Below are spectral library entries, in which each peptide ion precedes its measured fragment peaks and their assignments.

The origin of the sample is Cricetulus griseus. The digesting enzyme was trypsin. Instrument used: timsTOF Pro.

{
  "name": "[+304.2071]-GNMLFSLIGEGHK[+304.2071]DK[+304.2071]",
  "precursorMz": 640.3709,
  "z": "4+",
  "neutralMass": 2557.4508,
  "mz": [110.072, 120.081, 136.077, 158.090, 160.097, 167.092, 173.133, 176.110, 178.143, 195.081, 207.100, 225.099, 229.109, 230.167, 251.250, 255.250, 259.262, 263.275, 265.284, 281.174, 283.134, 287.155, 313.280, 317.178, 339.130, 349.234, 362.235, 383.192, 388.291, 399.212, 400.205, 413.218, 434.258, 448.285, 463.307, 475.287, 476.278, 491.314, 514.249, 579.326, 588.392, 595.265, 607.318, 612.291, 622.354, 624.356, 692.406, 694.391, 720.406, 725.374, 763.362, 795.415, 796.408, 821.454, 822.451, 824.453, 867.468, 936.494, 954.495, 1131.684, 1135.702, 1211.628, 1221.572, 1378.792],
  "intensity": [32, 43, 4, 4, 14, 7, 6, 4, 4, 6, 4, 3, 4, 2, 84, 94, 97, 97, 100, 5, 4, 4, 5, 35, 5, 6, 4, 2, 3, 2, 4, 3, 2, 3, 3, 4, 21, 8, 3, 12, 2, 3, 32, 8, 7, 6, 6, 5, 20, 3, 3, 7, 3, 4, 9, 4, 5, 5, 5, 4, 3, 5, 4, 8],
  "assignment": ["immonium H", "immonium F", "", "", "", "", "", "", "", "", "", "", "", "", "", "", "", "", "", "", "", "", "", "", "", "", "b1+", "", "", "", "", "", "", "a2+", "", "", "b2+", "y3-NH3++", "", "a3+", "", "", "b3+", "", "", "", "a4+", "", "b4+", "", "", "", "", "", "", "", "b5+", "b6-H2O+", "b6+", "", "y4+", "", "", "y7+"]
}
Est. probability: 99%

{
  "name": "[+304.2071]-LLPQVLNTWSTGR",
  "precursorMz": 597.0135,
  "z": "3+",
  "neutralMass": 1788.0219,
  "mz": [116.072, 120.082, 153.089, 158.093, 181.096, 185.076, 229.163, 253.243, 255.250, 257.253, 259.260, 263.274, 265.284, 285.159, 305.216, 309.169, 317.180, 319.181, 337.252, 339.159, 341.135, 345.250, 349.236, 365.218, 367.158, 373.195, 375.180, 381.230, 390.303, 393.223, 395.173, 403.210, 418.298, 420.219, 451.317, 455.267, 465.353, 475.320, 503.388, 531.380, 553.330, 564.403, 606.299, 619.373, 622.387, 645.462, 665.451, 680.442, 707.342, 728.497, 737.445, 756.494, 765.436, 780.434, 782.452, 793.452, 804.364, 821.391, 855.562, 867.471, 877.483, 895.487, 917.455, 934.472],
  "intensity": [15, 80, 12, 19, 5, 4, 27, 66, 73, 90, 100, 84, 69, 9, 3, 7, 59, 7, 15, 12, 11, 12, 14, 11, 4, 4, 6, 4, 8, 7, 4, 4, 37, 8, 7, 4, 3, 11, 4, 80, 6, 5, 11, 9, 9, 3, 8, 9, 10, 6, 4, 24, 4, 7, 5, 9, 5, 25, 4, 4, 8, 8, 4, 18],
  "assignment": ["", "", "", "y1-NH3+", "", "", "", "", "", "", "", "", "", "", "tag ion", "", "", "", "", "", "", "", "", "", "", "", "", "", "a1+", "", "", "", "b1+", "y4+", "", "", "", "", "a2+", "b2+", "", "", "y5+", "", "", "", "", "", "y6+", "a4+", "", "b4+", "", "", "", "", "y7-NH3+", "y7+", "b5+", "", "", "", "y8-NH3+", "y8+"]
}
Est. probability: 99%

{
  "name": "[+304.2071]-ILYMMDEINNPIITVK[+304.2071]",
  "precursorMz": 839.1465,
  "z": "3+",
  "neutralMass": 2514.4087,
  "mz": [104.054, 120.080, 136.076, 141.096, 166.097, 173.133, 183.148, 185.064, 187.100, 196.068, 197.128, 201.084, 211.144, 212.074, 215.140, 217.088, 230.170, 245.078, 251.250, 255.252, 257.258, 259.264, 261.270, 265.284, 283.130, 299.116, 317.178, 333.114, 339.117, 367.179, 376.117, 389.144, 418.296, 439.241, 443.210, 451.319, 531.381, 550.386, 569.216, 651.434, 666.441, 683.375, 694.442, 746.514, 764.518, 825.483, 877.601, 956.521, 974.652, 1071.552, 1172.597, 1200.593, 1202.588, 1313.685, 1426.730, 1506.737, 1524.742, 1541.777, 1593.896, 1638.819, 1678.940, 1689.858, 1707.871, 2499.408],
  "intensity": [9, 6, 32, 3, 4, 7, 42, 7, 5, 4, 7, 3, 8, 5, 3, 3, 5, 3, 71, 78, 92, 100, 82, 91, 3, 3, 4, 10, 4, 13, 3, 5, 8, 3, 3, 27, 16, 22, 3, 59, 3, 3, 42, 3, 46, 47, 11, 23, 39, 25, 3, 30, 5, 8, 6, 3, 11, 22, 3, 5, 4, 3, 5, 4],
  "assignment": ["immonium M", "", "immonium Y", "", "", "", "internal PI-CO", "", "", "", "internal IT-H2O", "", "internal PI", "", "internal IT", "", "", "internal DE", "", "", "", "", "", "", "", "", "", "", "", "", "internal MDE", "", "b1+", "", "", "y1+", "b2+", "y2+", "", "y3+", "", "", "b3+", "y4-H2O+", "y4+", "b4+", "y5+", "b5+", "y6+", "b6+", "a7+", "b7+", "", "b8+", "", "", "b10-NH3+", "", "", "b11+", "", "", "", ""]
}
Est. probability: 99%

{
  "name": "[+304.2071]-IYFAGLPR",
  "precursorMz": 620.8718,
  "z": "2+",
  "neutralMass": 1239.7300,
  "mz": [116.066, 120.078, 136.076, 140.082, 143.120, 148.091, 151.097, 174.084, 191.116, 195.117, 204.140, 212.140, 219.116, 229.117, 235.121, 237.116, 251.248, 255.248, 259.262, 263.275, 265.282, 272.174, 287.166, 293.172, 297.180, 299.186, 305.220, 315.186, 321.271, 343.140, 345.152, 349.228, 351.193, 390.309, 393.237, 411.221, 418.303, 509.287, 553.293, 581.359, 638.334, 660.383, 680.393, 700.430, 701.379, 728.432, 783.461, 786.466, 799.469, 823.442, 856.488, 903.564, 942.595, 994.535, 1012.578, 1067.602, 1079.605, 1080.606, 1082.629, 1083.616, 1085.612, 1088.676, 1108.622, 1112.600],
  "intensity": [8, 67, 60, 14, 8, 11, 8, 5, 6, 4, 5, 5, 3, 14, 7, 12, 69, 87, 91, 89, 100, 5, 28, 16, 14, 14, 8, 18, 16, 7, 7, 17, 7, 4, 3, 3, 4, 4, 3, 16, 3, 6, 4, 5, 4, 10, 3, 4, 4, 8, 11, 3, 3, 3, 3, 7, 15, 35, 4, 20, 41, 3, 3, 3],
  "assignment": ["", "immonium F", "immonium Y", "", "", "", "", "", "", "", "", "", "", "", "", "", "", "", "", "", "", "y2+", "", "", "", "", "", "", "", "", "", "", "", "a1+", "", "", "b1+", "", "", "b2+", "", "y6+", "", "a3+", "", "b3+", "", "", "b4+", "y7+", "b5+", "", "", "", "", "", "", "", "", "", "", "", "", ""]
}
Est. probability: 99%

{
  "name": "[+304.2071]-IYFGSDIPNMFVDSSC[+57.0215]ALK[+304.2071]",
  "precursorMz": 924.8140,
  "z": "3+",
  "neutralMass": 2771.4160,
  "mz": [120.081, 125.072, 136.075, 147.096, 167.082, 185.057, 195.076, 212.103, 219.151, 230.171, 251.126, 251.248, 255.248, 257.256, 259.264, 263.276, 265.282, 277.174, 313.124, 339.173, 343.144, 367.208, 405.128, 407.155, 418.299, 451.320, 462.214, 490.212, 564.402, 581.362, 589.279, 635.440, 704.307, 722.872, 728.431, 773.347, 785.451, 795.464, 795.907, 872.482, 882.502, 969.532, 974.564, 986.518, 987.511, 1066.558, 1072.599, 1083.570, 1084.566, 1087.654, 1099.589, 1100.595, 1183.635, 1197.648, 1293.714, 1311.687, 1330.697, 1442.731, 1654.821, 1672.817, 1848.088, 1851.055, 2769.623, 2772.572],
  "intensity": [38, 4, 10, 3, 25, 3, 4, 47, 5, 7, 3, 57, 71, 76, 69, 72, 79, 4, 5, 6, 10, 18, 3, 5, 8, 34, 6, 9, 29, 17, 6, 26, 10, 3, 14, 3, 9, 33, 4, 8, 22, 24, 5, 4, 81, 5, 8, 3, 39, 3, 3, 100, 15, 6, 4, 12, 4, 32, 5, 26, 6, 5, 6, 4],
  "assignment": ["immonium F", "", "immonium Y", "", "", "", "", "internal PN", "", "", "", "", "", "", "", "", "", "", "", "", "internal PNM", "", "", "internal FGSD", "b1+", "y1+", "", "internal PNMF", "y2+", "b2+", "internal PNMFV", "y3+", "internal PNMFVD", "", "b3+", "", "b4+", "y4+", "", "b5+", "y5+", "y6+", "", "", "b6+", "y7-H2O+", "a7+", "", "y7+", "", "", "b7+", "y8+", "b8+", "", "b9+", "y9+", "b10+", "y12-H2O+", "", "", "", "", ""]
}
Est. probability: 99%

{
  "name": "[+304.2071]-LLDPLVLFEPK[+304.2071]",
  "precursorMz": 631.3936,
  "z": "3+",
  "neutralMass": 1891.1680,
  "mz": [110.070, 120.082, 136.077, 144.082, 173.151, 183.148, 185.167, 186.089, 187.137, 196.063, 205.102, 241.164, 253.246, 255.252, 257.258, 261.272, 263.199, 265.284, 274.688, 285.156, 293.173, 303.152, 305.215, 324.231, 337.197, 339.192, 361.200, 369.180, 388.288, 390.303, 405.312, 417.288, 418.298, 433.273, 450.317, 451.319, 459.330, 465.340, 531.383, 547.374, 548.373, 562.340, 568.346, 596.343, 604.405, 645.406, 646.409, 659.406, 677.414, 696.354, 708.426, 717.485, 743.458, 750.418, 779.474, 808.414, 824.488, 828.551, 856.546, 927.617, 937.576, 955.617, 1360.821, 1799.072],
  "intensity": [5, 52, 12, 4, 4, 11, 3, 2, 4, 8, 5, 3, 75, 85, 92, 92, 100, 90, 1, 5, 4, 3, 3, 1, 3, 2, 3, 3, 2, 6, 3, 2, 14, 2, 2, 12, 4, 2, 16, 3, 44, 2, 1, 3, 2, 4, 100, 7, 4, 1, 3, 2, 29, 2, 1, 2, 6, 11, 41, 2, 3, 8, 2, 1],
  "assignment": ["", "immonium F", "", "", "", "", "", "", "", "", "", "", "", "", "", "", "", "", "y2++", "", "", "", "tag ion", "", "", "", "", "", "", "a1+", "", "", "b1+", "", "", "y1+", "", "", "b2+", "", "y2+", "", "", "", "", "", "b3+", "y3-H2O+", "y3+", "", "", "", "b4+", "", "", "", "y4+", "a5+", "b5+", "a6+", "y5+", "b6+", "", ""]
}
Est. probability: 99%